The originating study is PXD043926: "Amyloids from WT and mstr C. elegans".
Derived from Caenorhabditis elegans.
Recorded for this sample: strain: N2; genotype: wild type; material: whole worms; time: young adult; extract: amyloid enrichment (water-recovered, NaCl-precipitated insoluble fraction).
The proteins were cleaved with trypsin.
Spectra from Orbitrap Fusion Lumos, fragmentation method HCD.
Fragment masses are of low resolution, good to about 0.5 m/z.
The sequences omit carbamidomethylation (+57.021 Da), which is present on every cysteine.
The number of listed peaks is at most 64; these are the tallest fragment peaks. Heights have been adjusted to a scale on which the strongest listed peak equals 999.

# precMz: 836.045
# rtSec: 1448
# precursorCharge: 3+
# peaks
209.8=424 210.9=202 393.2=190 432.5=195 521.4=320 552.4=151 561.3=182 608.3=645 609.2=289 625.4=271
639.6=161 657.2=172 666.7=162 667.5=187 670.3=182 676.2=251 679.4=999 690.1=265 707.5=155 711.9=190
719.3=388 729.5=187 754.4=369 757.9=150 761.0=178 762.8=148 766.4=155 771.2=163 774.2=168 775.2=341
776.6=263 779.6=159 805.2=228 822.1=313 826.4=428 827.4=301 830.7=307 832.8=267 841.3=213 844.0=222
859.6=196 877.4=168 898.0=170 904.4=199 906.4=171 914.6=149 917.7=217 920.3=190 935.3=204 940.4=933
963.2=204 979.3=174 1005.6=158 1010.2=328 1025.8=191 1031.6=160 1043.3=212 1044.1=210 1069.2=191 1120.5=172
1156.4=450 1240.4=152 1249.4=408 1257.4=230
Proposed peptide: VSRFNDGTQDETSENFASGAAFR
Chance of being right: 99%
Calculated monoisotopic mass: 2505.1157 Da
Bond coverage: 13 of 22
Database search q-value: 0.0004
Protein: Sigma non-opioid intracellular receptor 1 (CELE_W08F4.3, O02109)
Residues: 127-149
Order not shown by the fragments: V1-S2, R3-T8, G19-A20, A21-R23
Identified fragments: 393.2 -> y3; 521.4 -> y5; 608.3 -> y6; 679.4 -> y7; 826.4 -> y8; 940.4 -> y9; 1069.2 -> y10; 1156.4 -> y11; 1257.4 -> y12; 774.2 -> y21 3+; 877.4 -> b8; 1005.6 -> b9; 1120.5 -> b10; 1249.4 -> b11; 625.4 -> b11 2+; 676.2 -> b12 2+; 841.3 -> b15 2+; 914.6 -> b16 2+; 719.3 -> b6 or b13 2+; 609.2 -> y6 iso1